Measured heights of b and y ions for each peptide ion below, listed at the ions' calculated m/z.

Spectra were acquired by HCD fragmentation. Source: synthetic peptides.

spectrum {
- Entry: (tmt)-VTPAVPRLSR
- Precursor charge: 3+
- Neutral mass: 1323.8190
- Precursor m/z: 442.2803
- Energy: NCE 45
mz;Relative;assignment
175.119;360;y1
262.151;70;y2
314.698;70;y5^2
329.239;440;b1
364.232;30;y6^2
375.235;140;y3
399.751;20;y7^2
430.286;1000;b2
448.277;150;y8^2
498.801;40;y9^2
527.339;50;b3
598.376;300;b4
628.389;50;y5
697.445;20;b5
727.457;10;y6
798.494;20;y7
895.547;40;y8
}

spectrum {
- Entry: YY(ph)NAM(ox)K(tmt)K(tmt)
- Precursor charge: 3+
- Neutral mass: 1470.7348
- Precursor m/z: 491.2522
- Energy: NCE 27
mz;Relative;assignment
367.270;170;y2^2
376.276;140;y1
407.100;360;b2
440.788;370;y3^2
476.307;440;y4^2
521.143;150;b3
533.328;1000;y5^2
548.740;50;b6^2
592.180;60;b4
654.843;390;y6^2
739.216;20;b5
}

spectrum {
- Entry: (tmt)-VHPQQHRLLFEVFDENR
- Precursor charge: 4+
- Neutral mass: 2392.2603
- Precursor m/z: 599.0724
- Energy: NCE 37
mz;Relative;assignment
175.119;320;y1
233.652;50;b2^2
282.179;10;b3^2
289.162;380;y2
329.239;1000;b1
340.654;10;y5^2
346.208;60;b4^2
371.547;120;b7^3
409.242;70;b8^3
410.237;30;b5^2
418.204;520;y3
446.937;60;b9^3
466.298;960;b2
478.767;10;b6^2
533.231;380;y4
538.974;30;b11^3
556.817;140;b7^2
563.350;20;b3
613.359;110;b8^2
669.901;150;b9^2
680.300;510;y5
691.409;40;b4
719.378;30;y11^2
743.436;80;b10^2
779.368;220;y6
787.907;60;y12^2
807.957;190;b11^2
819.467;50;b5
851.937;60;y13^2
857.491;30;b12^2
908.411;100;y7
915.966;50;y14^2
956.526;40;b6
964.492;20;y15^2
1055.479;90;y8
1168.563;40;y9
1281.647;50;y10
}

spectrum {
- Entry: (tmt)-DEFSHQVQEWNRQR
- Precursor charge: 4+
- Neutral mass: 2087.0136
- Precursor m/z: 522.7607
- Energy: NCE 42
mz;Relative;assignment
175.119;410;y1
230.143;20;y3^2
287.164;30;y4^2
303.178;160;y2
345.197;570;b1
380.204;240;y5^2
415.215;20;y9^3
423.203;90;b5^2
444.725;50;y6^2
459.279;20;y3
460.901;50;y10^3
474.240;1000;b2
487.232;220;b6^2
489.911;10;y11^3
508.755;140;y7^2
536.767;50;b7^2
558.289;340;y8^2
573.322;20;y4
600.796;20;b8^2
621.308;430;b3
622.318;430;y9^2
665.317;20;b9^2
690.848;60;y10^2
708.340;460;b4
734.364;30;y11^2
759.401;20;y5
845.399;50;b5
872.419;50;y13^2
888.443;10;y6
957.458;20;b13^2
}

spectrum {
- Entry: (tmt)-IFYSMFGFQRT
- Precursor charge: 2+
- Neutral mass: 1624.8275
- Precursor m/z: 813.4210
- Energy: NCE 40
mz;Relative;assignment
120.066;40;y1
276.167;100;y2
343.254;1000;b1
404.225;70;y3
490.323;640;b2
551.294;40;y4
608.315;110;y5
653.386;320;b3
740.418;610;b4
753.892;40;b10^2
755.383;100;y6
871.459;390;b5
886.424;70;y7
973.456;140;y8
1018.527;130;b6
1075.548;300;b7
1136.519;160;y9
1222.617;40;b8
1283.588;280;y10
1350.675;40;b9
}

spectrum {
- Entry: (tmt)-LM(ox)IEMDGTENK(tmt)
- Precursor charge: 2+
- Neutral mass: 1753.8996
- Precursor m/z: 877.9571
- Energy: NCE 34
mz;Relative;assignment
343.254;590;b1
376.276;270;y1
490.319;410;y2
603.374;70;b3
619.361;160;y3
720.409;50;y4
732.416;120;b4
777.430;1000;y5
863.457;50;b5
892.457;230;y6
978.484;210;b6
1023.498;230;y7
1152.540;220;y8
1265.595;110;b9
1412.660;40;y10
}

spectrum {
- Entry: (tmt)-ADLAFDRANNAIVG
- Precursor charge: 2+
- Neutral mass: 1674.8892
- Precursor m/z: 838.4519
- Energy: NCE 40
mz;Relative;assignment
175.108;70;y2
301.207;240;b1
416.234;1000;b2
509.780;80;b7^2
529.318;300;b3
600.355;600;b4
602.320;90;b9^2
659.341;490;b10^2
694.860;370;b11^2
747.424;280;b5
751.402;200;b12^2
800.936;40;b13^2
814.453;390;y8
862.451;340;b6
929.480;40;y9
1076.548;60;y10
1147.585;90;y11
1260.670;310;y12
1317.675;40;b10
1375.696;70;y13
}

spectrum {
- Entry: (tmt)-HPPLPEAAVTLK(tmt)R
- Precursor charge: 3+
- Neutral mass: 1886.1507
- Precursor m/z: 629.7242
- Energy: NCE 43
mz;Relative;assignment
175.119;390;y1
184.118;30;b1^2
232.645;50;b2^2
281.171;20;b3^2
337.713;100;b4^2
367.229;1000;b1
373.758;10;y4^2
423.292;20;y5^2
450.761;70;b6^2
458.811;20;y6^2
464.282;60;b2
486.279;50;b7^2
494.329;140;y7^2
532.377;20;y2
558.851;50;y8^2
607.377;650;y9^2
645.461;20;y3
663.919;110;y10^2
674.419;110;b4
712.445;180;y11^2
746.509;80;y4
760.972;260;y12^2
845.577;50;y5
916.614;80;y6
987.651;90;y7
1042.588;20;b8
1116.694;40;y8
1213.747;320;y9
1326.831;50;y10
1423.883;50;y11
1520.936;20;y12
}

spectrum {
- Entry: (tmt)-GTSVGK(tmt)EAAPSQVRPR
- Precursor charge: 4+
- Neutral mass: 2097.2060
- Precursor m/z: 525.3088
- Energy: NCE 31
mz;Relative;assignment
175.119;80;y1
264.174;20;y4^2
272.172;80;y2
287.192;20;b1
328.204;30;y5^2
388.239;30;b2
420.246;260;y7^2
428.273;20;y3
455.764;50;y8^2
475.271;110;b3
489.958;20;y11^3
491.283;210;y9^2
494.813;170;b6^2
508.965;70;y12^3
527.341;40;y4
541.988;50;y13^3
555.804;50;y10^2
559.335;400;b7^2
570.999;40;y14^3
574.340;70;b4
594.853;420;b8^2
604.681;40;y15^3
609.688;150;b14^3
630.372;1000;b9^2
642.039;220;b15^3
655.400;20;y5
722.414;80;b11^2
742.432;40;y6
786.443;80;b12^2
812.478;470;y13^2
839.485;150;y7
910.522;20;y8
}

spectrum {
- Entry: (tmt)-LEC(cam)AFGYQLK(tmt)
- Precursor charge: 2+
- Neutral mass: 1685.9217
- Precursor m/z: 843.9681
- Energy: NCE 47
mz;Relative;assignment
343.254;860;b1
376.276;730;y1
472.297;1000;b2
489.360;320;y2
617.418;140;y3
632.328;850;b3
703.365;570;b4
780.482;60;y4
837.503;100;y5
850.433;270;b5
907.455;370;b6
984.572;30;y6
1055.609;30;y7
1070.518;80;b7
1198.576;30;b8
}

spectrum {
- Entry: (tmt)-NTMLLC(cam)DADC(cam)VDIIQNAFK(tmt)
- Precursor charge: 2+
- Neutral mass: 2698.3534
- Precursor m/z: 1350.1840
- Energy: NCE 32
mz;Relative;assignment
344.213;310;b1
376.276;760;y1
445.261;360;b2
523.344;550;y2
576.301;680;b3
594.381;430;y3
689.385;1000;b4
708.424;520;y4
802.469;690;b5
836.483;630;y5
949.567;380;y6
962.500;220;b6
1062.651;360;y7
1077.527;590;b7
1148.564;130;b8
1177.678;150;y8
1263.591;350;b9
1436.777;210;y10
}

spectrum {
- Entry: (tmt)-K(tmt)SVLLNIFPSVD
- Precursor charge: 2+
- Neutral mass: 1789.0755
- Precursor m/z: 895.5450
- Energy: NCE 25
mz;Relative;assignment
233.113;20;y2
320.145;10;y3
417.198;550;y4
557.373;100;b6^2
564.266;140;y5
613.915;430;b7^2
687.450;1000;b8^2
735.976;20;b9^2
773.529;10;b3
779.492;120;b10^2
829.026;120;b11^2
999.697;30;b5
1113.740;30;b6
1226.824;80;b7
1373.892;180;b8
}

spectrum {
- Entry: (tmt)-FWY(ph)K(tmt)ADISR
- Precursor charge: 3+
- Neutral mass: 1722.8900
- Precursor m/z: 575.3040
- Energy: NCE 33
mz;Relative;assignment
175.119;200;y1
262.151;70;y2
375.235;550;y3
377.239;90;b1
459.782;30;y6^2
490.262;20;y4
561.299;50;y5
581.297;40;y7^2
582.306;70;b4^2
617.825;90;b5^2
674.337;140;y8^2
675.338;1000;b6^2
731.880;150;b7^2
775.396;170;b8^2
}

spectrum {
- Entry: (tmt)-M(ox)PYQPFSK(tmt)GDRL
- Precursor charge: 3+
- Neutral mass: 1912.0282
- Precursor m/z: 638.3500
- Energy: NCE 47
mz;Relative;assignment
132.102;30;y1
288.203;1000;y2
377.206;720;b1
403.230;40;y3
409.258;70;y5^2
452.774;40;y6^2
460.251;110;y4
474.258;30;b2
574.835;240;y8^2
637.322;70;b3
638.864;30;y9^2
720.396;40;y10^2
765.380;40;b4
768.922;160;y11^2
817.509;30;y5
904.541;50;y6
1051.610;50;y7
1148.662;370;y8
1276.721;50;y9
1439.784;30;y10
1536.837;50;y11
}